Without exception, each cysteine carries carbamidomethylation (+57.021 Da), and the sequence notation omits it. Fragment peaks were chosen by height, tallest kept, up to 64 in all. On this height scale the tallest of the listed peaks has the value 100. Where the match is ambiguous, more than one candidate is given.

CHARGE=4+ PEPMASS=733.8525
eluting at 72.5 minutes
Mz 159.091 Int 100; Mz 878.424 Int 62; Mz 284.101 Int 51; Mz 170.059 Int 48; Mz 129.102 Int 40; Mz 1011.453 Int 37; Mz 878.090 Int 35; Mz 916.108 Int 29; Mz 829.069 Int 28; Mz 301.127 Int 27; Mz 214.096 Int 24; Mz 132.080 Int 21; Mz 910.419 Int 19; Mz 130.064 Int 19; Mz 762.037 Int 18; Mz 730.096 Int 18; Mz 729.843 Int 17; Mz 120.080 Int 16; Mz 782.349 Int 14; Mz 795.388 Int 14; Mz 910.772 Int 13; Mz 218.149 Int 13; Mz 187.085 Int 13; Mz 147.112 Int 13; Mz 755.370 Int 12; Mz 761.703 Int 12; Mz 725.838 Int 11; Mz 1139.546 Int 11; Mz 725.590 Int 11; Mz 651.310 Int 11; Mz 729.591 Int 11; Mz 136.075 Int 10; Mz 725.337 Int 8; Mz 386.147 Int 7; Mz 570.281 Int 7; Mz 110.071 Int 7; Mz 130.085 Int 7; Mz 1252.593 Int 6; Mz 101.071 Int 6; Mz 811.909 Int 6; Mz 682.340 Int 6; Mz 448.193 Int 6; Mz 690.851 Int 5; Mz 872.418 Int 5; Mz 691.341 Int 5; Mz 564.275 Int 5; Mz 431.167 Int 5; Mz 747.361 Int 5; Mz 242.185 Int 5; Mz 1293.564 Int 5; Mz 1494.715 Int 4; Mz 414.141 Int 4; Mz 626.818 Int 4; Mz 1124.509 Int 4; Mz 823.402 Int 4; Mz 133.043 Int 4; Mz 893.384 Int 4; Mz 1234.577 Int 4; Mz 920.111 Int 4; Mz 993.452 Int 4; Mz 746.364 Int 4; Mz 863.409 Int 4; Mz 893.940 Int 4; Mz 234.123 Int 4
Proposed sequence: WNFTTPRDEYIEQLKTQMSSCVAK, 99%
PTMs: only the fixed ones; Chemical formula: C128H198N34O41S2; Monoisotopic mass: 2931.3895 Da; Error: -2.9 ppm; Protein match: Cytoskeleton-associated protein 5 (CKAP5, Q14008); Location: 1183-1206; Organism: Homo sapiens; Order not shown by the fragments: P6-Y10, T16-Q17, S20-V22
Marked peaks: 147.11 y1, 218.15 y2, 564.28 y5, 651.31 y6, 782.35 y7, 1011.45 y9, 1139.55 y10, 570.28 y10(2+), 626.82 y11(2+), 690.85 y12(2+), 755.37 y13(2+), 811.91 y14(2+), 761.70 y19(3+), 795.39 y20(3+), 829.07 y21(3+), 878.09 y22(3+), 916.11 y23(3+), 301.13 b2, 448.19 b3, 129.10 y1-H2O, 130.09 y1-NH3, 893.38 y8-NH3, 993.45 y9-H2O, 682.34 y12-NH3(2+), 746.36 y13-H2O(2+), 1234.58 y21-NH3(2+), 284.10 b2-NH3, 431.17 b3-NH3, 729.59 prec-NH3(4+), 242.19 int(LK), 101.07 Q immonium, 120.08 F immonium, 133.04 C(cam) immonium, 136.08 Y immonium, 159.09 W immonium, 729.84 prec-NH3(4+) isotope, 730.10 prec-NH3(4+) 2nd isotope, 762.04 y19(3+) isotope, 878.42 y22(3+) isotope

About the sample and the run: organism=Homo sapiens. Conditions of this sample: extract: whole proteome; method: triplex SILAC (light/medium/heavy), basic reversed-phase fractionation, Q Exactive; silac mix: light lenalidomide 1 uM, medium lenalidomide 10 uM, heavy DMSO; fraction: 22. Digestion protease: trypsin. MS2 fragmentation method: HCD.